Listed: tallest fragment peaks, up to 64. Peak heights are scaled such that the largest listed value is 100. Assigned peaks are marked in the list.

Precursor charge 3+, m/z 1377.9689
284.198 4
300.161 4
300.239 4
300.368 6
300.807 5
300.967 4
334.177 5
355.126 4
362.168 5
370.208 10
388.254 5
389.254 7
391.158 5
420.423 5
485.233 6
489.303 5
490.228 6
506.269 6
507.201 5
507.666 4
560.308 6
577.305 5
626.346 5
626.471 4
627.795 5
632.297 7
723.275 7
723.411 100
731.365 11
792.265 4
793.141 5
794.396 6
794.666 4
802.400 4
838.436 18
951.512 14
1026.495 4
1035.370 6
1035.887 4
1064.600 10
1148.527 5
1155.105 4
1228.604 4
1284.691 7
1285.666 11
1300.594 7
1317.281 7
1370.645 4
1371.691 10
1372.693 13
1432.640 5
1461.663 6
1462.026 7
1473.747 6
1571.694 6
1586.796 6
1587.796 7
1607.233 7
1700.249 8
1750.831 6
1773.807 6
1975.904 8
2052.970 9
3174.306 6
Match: unidentified

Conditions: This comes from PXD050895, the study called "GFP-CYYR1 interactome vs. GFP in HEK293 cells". The analysed material came from Homo sapiens. Experimental condition: strain: HEK293; material: cell lysate; extract: GFP-Trap affinity pull-down. Proteins were digested with trypsin. The instrument was Q Exactive HF-X, and the fragmentation method was HCD.